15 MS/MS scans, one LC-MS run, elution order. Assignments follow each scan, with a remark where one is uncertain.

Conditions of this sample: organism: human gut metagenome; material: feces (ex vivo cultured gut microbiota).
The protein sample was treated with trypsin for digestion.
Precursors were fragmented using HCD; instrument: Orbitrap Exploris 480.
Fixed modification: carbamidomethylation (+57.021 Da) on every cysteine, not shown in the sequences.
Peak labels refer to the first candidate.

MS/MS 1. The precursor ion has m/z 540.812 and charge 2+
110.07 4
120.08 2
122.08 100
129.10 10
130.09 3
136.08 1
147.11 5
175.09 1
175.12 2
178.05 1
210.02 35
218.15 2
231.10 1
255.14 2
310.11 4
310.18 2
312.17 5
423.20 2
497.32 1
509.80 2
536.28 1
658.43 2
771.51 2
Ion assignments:
immonium H	110.07
y1-H2O	129.10
y1-NH3	130.09
y1	147.11
b3	310.11
b4	423.20
b5	536.28
y6	658.43
y7	771.51
Match: DGHLIVNGKK
ID confidence: 90%
Other contenders: none close

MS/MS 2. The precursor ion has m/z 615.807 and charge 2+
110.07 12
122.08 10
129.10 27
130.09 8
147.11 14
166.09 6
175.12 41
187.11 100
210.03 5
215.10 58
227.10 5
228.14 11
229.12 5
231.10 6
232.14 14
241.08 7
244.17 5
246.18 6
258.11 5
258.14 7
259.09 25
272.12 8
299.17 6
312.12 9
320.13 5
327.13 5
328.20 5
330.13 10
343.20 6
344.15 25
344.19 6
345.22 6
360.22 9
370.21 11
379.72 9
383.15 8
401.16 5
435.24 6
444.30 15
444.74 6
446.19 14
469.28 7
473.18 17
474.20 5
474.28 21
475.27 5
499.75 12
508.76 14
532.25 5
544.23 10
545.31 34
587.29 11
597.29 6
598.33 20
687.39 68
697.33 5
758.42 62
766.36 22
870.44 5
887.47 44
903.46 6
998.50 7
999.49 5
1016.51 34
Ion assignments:
y1	175.12
a2	187.11
b2	215.10
internal VE	229.12
internal EE-CO	231.10
internal EE-H2O	241.08
internal EE	259.09
internal EAA	272.12
internal EEA-H2O	312.12
internal EEA	330.13
b3	344.15
y7^2	344.19
y8^2	379.72
internal EEAA	401.16
y9-H2O^2	435.24
b4	473.18
y4	474.28
y10-H2O^2	499.75
y10^2	508.76
b5	544.23
y5	545.31
y7	687.39
y8	758.42
y9-NH3	870.44
y9	887.47
y10-H2O	998.50
y10-NH3	999.49
y10	1016.51
Match: DVEEAAAAGNKR
ID confidence: 99%
Other contenders: none close

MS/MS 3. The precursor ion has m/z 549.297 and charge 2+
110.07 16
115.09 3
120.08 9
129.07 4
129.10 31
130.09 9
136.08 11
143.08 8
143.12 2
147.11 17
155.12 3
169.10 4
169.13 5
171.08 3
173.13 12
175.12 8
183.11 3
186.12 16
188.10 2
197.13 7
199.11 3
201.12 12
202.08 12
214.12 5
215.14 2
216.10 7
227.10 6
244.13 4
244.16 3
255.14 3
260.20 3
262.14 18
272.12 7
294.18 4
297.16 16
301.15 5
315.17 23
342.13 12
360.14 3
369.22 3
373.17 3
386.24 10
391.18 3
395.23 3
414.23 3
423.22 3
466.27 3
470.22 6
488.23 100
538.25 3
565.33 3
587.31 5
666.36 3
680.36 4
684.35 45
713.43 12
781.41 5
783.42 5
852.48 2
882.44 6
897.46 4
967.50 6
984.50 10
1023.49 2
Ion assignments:
y1-H2O	129.10
y1-NH3	130.09
y1	147.11
internal VP-CO	169.13
a2	173.13
b2-H2O	183.11
internal NV-CO	186.12
internal VP	197.13
internal PE-CO	199.11
b2	201.12
internal SN	202.08
internal NV	214.12
internal PE	227.10
y2-H2O	244.13
y2	262.14
internal PVP	294.18
b3-H2O	297.16
b3	315.17
internal PED	342.13
y3-H2O	373.17
a4	386.24
b4	414.23
internal PVPE	423.22
y4-H2O	470.22
y4	488.23
internal PVPED	538.25
y5	587.31
y6	684.35
y7	783.42
y8	897.46
y9	984.50
Match: ISNVPVPEDK
ID confidence: 99%
Other contenders: none close

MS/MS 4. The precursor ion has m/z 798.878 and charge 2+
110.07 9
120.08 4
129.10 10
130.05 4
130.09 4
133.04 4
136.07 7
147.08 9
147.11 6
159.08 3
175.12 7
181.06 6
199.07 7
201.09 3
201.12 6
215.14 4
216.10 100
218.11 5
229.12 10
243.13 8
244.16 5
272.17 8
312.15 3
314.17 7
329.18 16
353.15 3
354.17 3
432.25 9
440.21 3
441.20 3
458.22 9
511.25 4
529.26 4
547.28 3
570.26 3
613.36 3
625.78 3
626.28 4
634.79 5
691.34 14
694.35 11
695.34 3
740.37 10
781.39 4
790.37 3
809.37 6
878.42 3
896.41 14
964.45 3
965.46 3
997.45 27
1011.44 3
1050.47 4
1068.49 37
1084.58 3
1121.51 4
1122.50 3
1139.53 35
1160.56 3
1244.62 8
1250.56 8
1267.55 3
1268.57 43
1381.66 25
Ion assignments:
immonium F	120.08
y1-H2O	129.10
y1-NH3	130.09
y1	147.11
b2-NH3	199.07
internal EA	201.09
internal IE-CO	215.14
b2	216.10
internal IE	243.13
b3-NH3	312.15
internal IEA	314.17
b3	329.18
y3	432.25
b4-H2O	440.21
b4-NH3	441.20
b4	458.22
b5-H2O	511.25
b5	529.26
y4	547.28
y10^2	570.26
y11-H2O^2	625.78
y11-NH3^2	626.28
y11^2	634.79
y12^2	691.34
y5	694.35
prec-NH3^2	790.37
y6	809.37
y7	896.41
y8	997.45
b10	1050.47
y9	1068.49
y10-H2O	1121.51
y10-NH3	1122.50
y10	1139.53
y11-H2O	1250.56
y11	1268.57
y12	1381.66
Match: SQIEAATSDFDREK
ID confidence: 99%
Other contenders: none close

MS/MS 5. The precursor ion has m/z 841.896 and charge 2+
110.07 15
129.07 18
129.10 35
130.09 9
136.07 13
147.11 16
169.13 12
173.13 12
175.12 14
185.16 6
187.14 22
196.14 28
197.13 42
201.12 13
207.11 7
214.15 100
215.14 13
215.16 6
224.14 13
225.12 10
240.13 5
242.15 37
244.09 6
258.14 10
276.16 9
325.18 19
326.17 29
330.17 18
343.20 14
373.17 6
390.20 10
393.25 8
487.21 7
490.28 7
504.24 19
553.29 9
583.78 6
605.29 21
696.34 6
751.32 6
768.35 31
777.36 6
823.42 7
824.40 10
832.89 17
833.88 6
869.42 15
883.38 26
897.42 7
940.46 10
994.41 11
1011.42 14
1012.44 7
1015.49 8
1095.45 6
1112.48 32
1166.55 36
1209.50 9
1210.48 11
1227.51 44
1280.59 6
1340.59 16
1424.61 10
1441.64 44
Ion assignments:
y1-H2O	129.10
y1-NH3	130.09
immonium Y	136.07
y1	147.11
a2	214.15
b2-H2O	224.14
b2-NH3	225.12
b2	242.15
internal QD	244.09
y2-H2O	258.14
y2	276.16
b3-H2O	325.18
b3-NH3	326.17
internal TLD	330.17
b3	343.20
y3-NH3	373.17
y3	390.20
y4-NH3	487.21
y4	504.24
b5-H2O	553.29
y5	605.29
y6-NH3	751.32
y6	768.35
prec-H2O^2	832.89
y7	883.38
b8-H2O	897.42
y8-NH3	994.41
y8	1011.42
y9-NH3	1095.45
y9	1112.48
y10-H2O	1209.50
y10-NH3	1210.48
y10	1227.51
y11	1340.59
y12-NH3	1424.61
y12	1441.64
Match: QITLDTQDYTNNEK
ID confidence: 99%
Other contenders: none close

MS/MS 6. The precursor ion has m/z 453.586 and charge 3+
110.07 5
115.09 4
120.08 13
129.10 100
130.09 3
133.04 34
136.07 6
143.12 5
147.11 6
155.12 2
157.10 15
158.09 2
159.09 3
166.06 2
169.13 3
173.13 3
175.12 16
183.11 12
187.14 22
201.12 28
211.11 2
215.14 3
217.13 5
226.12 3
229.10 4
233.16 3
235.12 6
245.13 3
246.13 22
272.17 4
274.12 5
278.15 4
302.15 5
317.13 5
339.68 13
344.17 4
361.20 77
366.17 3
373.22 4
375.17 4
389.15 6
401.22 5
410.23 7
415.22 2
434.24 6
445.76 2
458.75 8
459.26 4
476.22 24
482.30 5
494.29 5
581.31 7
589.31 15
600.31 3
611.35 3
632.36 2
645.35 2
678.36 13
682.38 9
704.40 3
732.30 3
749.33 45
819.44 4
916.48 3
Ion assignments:
immonium H	110.07
y1-NH3	158.09
y1	175.12
a2	187.14
b2	215.14
y2	272.17
y7-H2O^2	401.22
y7^2	410.23
y8^2	458.75
y4	482.30
y5	611.35
y6	682.38
y7	819.44
y8	916.48
Match: TLDLPHAEPLPR
ID confidence: 90%
Other contenders: none close

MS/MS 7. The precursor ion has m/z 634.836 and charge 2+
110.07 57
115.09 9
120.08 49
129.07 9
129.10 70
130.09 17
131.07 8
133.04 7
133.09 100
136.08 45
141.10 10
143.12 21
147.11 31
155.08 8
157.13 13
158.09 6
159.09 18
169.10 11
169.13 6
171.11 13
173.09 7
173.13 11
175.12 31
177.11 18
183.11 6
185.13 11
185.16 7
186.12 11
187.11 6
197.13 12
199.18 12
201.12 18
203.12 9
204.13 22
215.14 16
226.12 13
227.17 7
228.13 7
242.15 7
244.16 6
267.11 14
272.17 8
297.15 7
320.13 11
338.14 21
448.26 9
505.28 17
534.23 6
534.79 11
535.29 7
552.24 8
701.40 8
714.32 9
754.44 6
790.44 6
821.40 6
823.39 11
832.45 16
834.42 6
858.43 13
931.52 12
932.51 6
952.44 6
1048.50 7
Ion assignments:
immonium H	110.07
immonium F	120.08
y1-H2O	129.10
y1-NH3	130.09
y1	147.11
a2	173.09
y2-H2O	186.12
y2-NH3	187.11
y2	204.13
b3-H2O	320.13
b3	338.14
y4	448.26
y5	505.28
b5-H2O	534.23
y10^2	534.79
b5	552.24
b8	821.40
y8	832.45
y9	931.52
Match: EAHVDLVGPFGK
ID confidence: 99%
Other contenders: none close

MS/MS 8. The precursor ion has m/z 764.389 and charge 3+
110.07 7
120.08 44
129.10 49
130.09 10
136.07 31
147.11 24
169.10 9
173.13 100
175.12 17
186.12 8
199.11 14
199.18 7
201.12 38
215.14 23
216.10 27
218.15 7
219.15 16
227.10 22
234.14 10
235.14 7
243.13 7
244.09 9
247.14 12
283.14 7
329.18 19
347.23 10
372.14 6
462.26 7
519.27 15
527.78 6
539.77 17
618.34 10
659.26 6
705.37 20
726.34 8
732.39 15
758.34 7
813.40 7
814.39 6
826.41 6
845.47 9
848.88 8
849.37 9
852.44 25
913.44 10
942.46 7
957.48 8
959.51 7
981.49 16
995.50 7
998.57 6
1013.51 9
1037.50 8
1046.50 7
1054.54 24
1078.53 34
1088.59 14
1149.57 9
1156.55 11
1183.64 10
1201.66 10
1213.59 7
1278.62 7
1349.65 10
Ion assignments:
immonium F	120.08
y1-H2O	129.10
y1-NH3	130.09
y1	147.11
internal AP	169.10
a2	173.13
internal PE-CO	199.11
b2	201.12
internal IE-CO	215.14
internal EN-CO	216.10
internal PE	227.10
internal IE	243.13
internal EN	244.09
internal KAE	329.18
y3	347.23
y5	519.27
y10^2	539.77
y6	618.34
y7	705.37
b7	814.39
y8	852.44
y9	981.49
y19-NH3^2	1037.50
y10	1078.53
y11	1149.57
b11	1213.59
y12	1278.62
y13	1349.65
Match: SIENEQLKAEAPEFSVGDTVK
ID confidence: 99%
Other contenders: none close

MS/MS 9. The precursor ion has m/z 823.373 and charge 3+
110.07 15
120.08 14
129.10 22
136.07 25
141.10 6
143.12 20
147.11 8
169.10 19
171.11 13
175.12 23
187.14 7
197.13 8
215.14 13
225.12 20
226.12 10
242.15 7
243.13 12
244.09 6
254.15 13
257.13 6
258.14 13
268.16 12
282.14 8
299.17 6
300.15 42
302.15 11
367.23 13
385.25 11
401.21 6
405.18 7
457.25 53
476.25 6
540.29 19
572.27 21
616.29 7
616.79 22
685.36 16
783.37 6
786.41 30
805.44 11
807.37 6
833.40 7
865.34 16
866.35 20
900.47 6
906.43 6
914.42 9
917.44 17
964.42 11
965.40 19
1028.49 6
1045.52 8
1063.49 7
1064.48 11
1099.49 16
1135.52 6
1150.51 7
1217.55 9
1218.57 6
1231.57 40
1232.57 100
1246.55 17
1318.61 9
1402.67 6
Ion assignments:
immonium H	110.07
immonium Y	136.07
y1	175.12
b3	258.14
b4	405.18
y4	457.25
y5	572.27
y6	685.36
y7	786.41
y8	917.44
y9-NH3	1028.49
y9	1045.52
b10	1150.51
y11	1217.55
y12	1318.61
Match: SGIM[Oxidation]CTIHAYTGDQMTLDGPQR
ID confidence: 99%
Other contenders: none close
Likely co-fragmented peptide: ELGIPAVVGCGDATER [z=2] - b2 243.13, b3 300.15, y4 476.25, y8 865.34, y9 964.42, y12 1231.57

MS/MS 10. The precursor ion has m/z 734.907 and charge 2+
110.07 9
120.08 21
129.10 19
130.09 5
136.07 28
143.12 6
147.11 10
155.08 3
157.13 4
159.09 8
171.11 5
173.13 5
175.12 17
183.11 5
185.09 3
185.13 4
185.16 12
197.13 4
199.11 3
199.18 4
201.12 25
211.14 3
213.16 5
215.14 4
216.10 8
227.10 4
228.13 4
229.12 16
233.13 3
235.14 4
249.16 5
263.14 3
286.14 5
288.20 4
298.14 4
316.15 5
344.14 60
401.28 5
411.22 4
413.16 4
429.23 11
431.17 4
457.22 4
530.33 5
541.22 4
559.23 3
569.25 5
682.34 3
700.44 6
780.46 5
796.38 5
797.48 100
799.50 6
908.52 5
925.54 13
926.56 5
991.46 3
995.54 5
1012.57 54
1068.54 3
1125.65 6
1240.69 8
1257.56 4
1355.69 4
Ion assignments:
internal GI-CO	143.12
internal PG	155.08
internal GI	171.11
y1	175.12
a2	201.12
internal SQ	216.10
b2	229.12
y2	288.20
a3	316.15
b3	344.14
y3	401.28
a4	429.23
internal DDIS	431.17
b4	457.22
y4	530.33
y7-NH3	780.46
y7	797.48
y8	925.54
y9-NH3	995.54
y9	1012.57
y10	1125.65
y11	1240.69
Match: LDDISQPGIELIR
ID confidence: 99%
Other contenders: none close

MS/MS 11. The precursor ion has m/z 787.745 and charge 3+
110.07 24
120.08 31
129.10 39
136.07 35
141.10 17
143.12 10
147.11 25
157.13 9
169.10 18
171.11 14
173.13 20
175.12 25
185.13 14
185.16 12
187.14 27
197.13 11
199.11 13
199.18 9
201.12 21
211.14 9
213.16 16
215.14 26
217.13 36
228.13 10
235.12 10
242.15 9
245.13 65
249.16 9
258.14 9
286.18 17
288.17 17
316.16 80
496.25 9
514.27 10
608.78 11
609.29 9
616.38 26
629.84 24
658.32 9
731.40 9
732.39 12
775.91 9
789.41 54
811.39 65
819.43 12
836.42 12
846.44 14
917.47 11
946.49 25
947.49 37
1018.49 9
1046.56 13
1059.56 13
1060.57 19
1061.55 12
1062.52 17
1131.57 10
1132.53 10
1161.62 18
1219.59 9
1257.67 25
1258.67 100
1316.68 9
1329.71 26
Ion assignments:
immonium H	110.07
y1-H2O	129.10
y1	147.11
a2	197.13
y2-H2O	258.14
b11^2	608.78
b12^2	658.32
y14^2	775.91
b7	811.39
y7	819.43
y9	1046.56
y12	1316.68
Match: [Gln->pyro-Glu]-QLSLDRDPHGNVQVSLIETEK
ID confidence: 90%
Other contenders: none close

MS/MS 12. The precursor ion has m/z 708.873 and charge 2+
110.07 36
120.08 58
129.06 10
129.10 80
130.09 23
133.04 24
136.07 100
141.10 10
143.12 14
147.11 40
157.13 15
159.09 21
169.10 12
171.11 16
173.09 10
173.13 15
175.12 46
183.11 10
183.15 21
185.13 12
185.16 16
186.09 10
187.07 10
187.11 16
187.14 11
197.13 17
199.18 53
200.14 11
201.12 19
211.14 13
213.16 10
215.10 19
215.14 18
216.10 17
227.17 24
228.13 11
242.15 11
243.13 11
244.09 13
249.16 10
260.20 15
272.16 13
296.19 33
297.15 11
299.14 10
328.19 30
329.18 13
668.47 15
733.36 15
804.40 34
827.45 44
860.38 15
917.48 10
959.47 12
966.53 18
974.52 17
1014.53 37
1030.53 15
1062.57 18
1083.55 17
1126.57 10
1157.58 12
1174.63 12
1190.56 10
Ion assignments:
immonium C(cam)	133.04
y1	175.12
a2	199.18
b2	227.17
y6	733.36
y7	804.40
y8	917.48
y9	1030.53
y10	1190.56
Match: LICP[Oxidation]IAMEQGLR
ID confidence: 60%
Other contenders: LICPIAM[Oxidation]EQGLR [35%]

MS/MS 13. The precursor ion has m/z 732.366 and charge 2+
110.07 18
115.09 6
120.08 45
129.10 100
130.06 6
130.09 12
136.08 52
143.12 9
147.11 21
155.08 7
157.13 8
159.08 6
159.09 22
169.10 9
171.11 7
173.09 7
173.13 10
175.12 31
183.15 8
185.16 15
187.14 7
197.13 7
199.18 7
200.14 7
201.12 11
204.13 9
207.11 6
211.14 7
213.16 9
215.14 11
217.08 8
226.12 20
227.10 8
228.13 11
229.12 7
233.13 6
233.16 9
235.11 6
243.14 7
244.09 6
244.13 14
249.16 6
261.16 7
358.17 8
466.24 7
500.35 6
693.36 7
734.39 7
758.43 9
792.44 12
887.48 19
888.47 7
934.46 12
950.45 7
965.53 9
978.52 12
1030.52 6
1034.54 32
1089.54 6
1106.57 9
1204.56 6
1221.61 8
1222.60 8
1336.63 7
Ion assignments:
immonium F	120.08
a2	159.08
y1	175.12
y6	758.43
y7	887.48
y8	1034.54
Match: ADDKFEDLILER
ID confidence: 90%
Other contenders: none close

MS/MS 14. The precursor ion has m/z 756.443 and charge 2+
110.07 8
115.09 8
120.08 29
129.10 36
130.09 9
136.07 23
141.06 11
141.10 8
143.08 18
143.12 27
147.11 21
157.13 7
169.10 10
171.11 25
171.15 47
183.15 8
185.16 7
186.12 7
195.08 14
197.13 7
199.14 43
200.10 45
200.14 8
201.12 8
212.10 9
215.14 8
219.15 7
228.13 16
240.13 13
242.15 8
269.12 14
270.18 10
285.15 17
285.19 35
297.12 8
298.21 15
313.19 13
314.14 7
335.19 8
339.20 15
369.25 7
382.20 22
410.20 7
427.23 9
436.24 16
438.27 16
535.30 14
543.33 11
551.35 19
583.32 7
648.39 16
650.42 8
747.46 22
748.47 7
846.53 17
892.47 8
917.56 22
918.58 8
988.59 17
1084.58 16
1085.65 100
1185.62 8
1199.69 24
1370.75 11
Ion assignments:
a2	115.09
y1-H2O	129.10
y1-NH3	130.09
b2	143.08
y1	147.11
b3	200.10
internal PAA	240.13
internal AGL	242.15
internal AVV	270.18
internal GLN	285.15
a4	285.19
b4	313.19
y3	335.19
internal PAAV	339.20
internal GLNP	382.20
b5-NH3	410.20
b5	427.23
y4	436.24
internal PAAVV	438.27
y5	535.30
y11^2	543.33
internal PAAVVL	551.35
y6	648.39
y7	747.46
y8	846.53
y9	917.56
y10	988.59
y11	1085.65
y12	1199.69
Match: AAGLNPAAVVLVTSTK
ID confidence: 99%
Other contenders: none close

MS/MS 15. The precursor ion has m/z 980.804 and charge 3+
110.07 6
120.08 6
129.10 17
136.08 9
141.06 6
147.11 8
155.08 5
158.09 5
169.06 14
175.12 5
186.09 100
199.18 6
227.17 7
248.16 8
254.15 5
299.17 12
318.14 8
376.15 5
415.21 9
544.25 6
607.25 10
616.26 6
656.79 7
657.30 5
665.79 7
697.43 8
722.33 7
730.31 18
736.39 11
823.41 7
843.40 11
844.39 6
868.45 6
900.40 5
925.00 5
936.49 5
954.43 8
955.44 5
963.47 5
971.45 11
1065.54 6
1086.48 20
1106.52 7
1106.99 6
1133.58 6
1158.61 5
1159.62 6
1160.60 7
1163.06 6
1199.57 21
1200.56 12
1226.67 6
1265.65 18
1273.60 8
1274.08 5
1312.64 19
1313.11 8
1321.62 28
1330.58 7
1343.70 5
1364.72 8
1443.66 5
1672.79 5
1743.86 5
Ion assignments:
immonium H	110.07
y1-H2O	129.10
immonium Y	136.08
y1	147.11
internal PG	155.08
a2	158.09
b2-NH3	169.06
b2	186.09
internal IL-CO	199.18
internal IL	227.17
b3	299.17
internal PGY	318.14
y3	415.21
y4	544.25
y6	730.31
y7	843.40
y8-NH3	954.43
y8	971.45
y9	1086.48
y20^2	1106.52
y21^2	1163.06
y10	1199.57
y11	1312.64
y24-NH3^2	1313.11
y24^2	1321.62
y16	1743.86
Match: ANLPGYLGNCHSSGTVILDQLGEEHMK
ID confidence: 99%
Other contenders: none close